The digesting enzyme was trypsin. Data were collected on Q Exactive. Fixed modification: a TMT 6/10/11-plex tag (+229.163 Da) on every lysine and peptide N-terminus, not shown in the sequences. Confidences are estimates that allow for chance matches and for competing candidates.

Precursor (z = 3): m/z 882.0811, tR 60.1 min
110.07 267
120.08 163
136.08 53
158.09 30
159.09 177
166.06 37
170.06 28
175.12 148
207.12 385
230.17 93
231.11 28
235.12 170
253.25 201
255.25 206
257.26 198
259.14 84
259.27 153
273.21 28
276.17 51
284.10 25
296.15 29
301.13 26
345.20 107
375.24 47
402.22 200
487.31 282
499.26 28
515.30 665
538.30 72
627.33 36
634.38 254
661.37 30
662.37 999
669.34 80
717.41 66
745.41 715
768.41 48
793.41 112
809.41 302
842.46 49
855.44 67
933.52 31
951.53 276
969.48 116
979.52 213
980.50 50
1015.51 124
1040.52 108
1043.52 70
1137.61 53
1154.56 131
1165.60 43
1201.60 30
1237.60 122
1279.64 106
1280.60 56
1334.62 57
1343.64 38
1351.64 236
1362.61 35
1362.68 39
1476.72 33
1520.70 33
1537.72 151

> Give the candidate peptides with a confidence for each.
DGIFM[Oxidation]PHWNM[Oxidation]NANSVMYVTR
Certainty: confident, 99%

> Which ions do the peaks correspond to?
imm H 110.07; imm F 120.08; imm Y 136.08; y1-NH3 158.09; imm W 159.09; y1 175.12; int(PH-CO) 207.12; tag ion 230.17; int(PH) 235.12; y2-NH3 259.14; y2 276.17; int(WN) 301.13; b1 345.20; y3 375.24; b2 402.22; a3 487.31; b3 515.30; y4 538.30; a4 634.38; b4 662.37; y5 669.34; b5-CH4SO 745.41; y6 768.41; b5 809.41; b6-CH4SO 842.46; y7 855.44; y8 969.48; b7-CH4SO 979.52; y9 1040.52; b7 1043.52; y10 1154.56; b8-CH4SO 1165.60; y11-CH4SO 1237.60; b9-CH4SO 1279.64; b9 1343.64; y12-CH4SO 1351.64; y13-CH4SO 1537.72

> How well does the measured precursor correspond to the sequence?
Calculated m/z 882.0818 implies an error of -0.8 ppm.

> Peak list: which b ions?
b1, b2, b3, b4, b5, b7 and b9.

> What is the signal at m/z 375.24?
The signal at m/z 375.24 is annotated y3: the last 3 residues (VTR), charge 1+.

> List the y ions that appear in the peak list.
y1, y2, y3, y4, y5, y6, y7, y8, y9 and y10.